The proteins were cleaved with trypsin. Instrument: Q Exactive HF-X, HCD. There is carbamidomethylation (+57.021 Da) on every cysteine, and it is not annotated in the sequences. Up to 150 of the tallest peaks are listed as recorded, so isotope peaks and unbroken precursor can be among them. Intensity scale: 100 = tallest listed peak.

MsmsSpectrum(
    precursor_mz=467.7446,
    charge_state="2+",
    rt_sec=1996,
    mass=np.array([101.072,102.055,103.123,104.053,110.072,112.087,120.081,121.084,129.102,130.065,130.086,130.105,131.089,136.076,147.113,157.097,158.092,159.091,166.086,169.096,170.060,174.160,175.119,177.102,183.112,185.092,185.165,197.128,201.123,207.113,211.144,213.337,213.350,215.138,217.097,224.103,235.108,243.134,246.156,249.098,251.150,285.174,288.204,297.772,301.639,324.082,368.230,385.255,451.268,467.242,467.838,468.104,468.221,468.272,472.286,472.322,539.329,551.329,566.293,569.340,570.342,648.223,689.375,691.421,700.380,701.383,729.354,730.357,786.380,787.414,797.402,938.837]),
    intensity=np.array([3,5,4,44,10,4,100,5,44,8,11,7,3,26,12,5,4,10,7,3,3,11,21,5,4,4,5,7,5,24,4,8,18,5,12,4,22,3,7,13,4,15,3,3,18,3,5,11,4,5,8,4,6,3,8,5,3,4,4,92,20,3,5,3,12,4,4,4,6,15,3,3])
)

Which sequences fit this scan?
1. FSMPSPIR - 0.99

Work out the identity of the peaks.
120.08 immonium F, 569.34 y5, 104.05 immonium M, 207.11 a2, 235.11 b2, 175.12 y1, 570.34 y5 13C, 787.41 y7, 285.17 y5^2, 700.38 y6, 217.10 b2-H2O, 385.26 y3, 472.29 y4, 121.08 immonium F 13C, 368.23 y3-NH3, 157.10 int. PS-CO, 701.38 y6 13C, 112.09 immonium R-NH3, 185.09 int. PS, 158.09 y1-NH3, 551.33 y5-H2O, 211.14 int. PI, 288.20 y2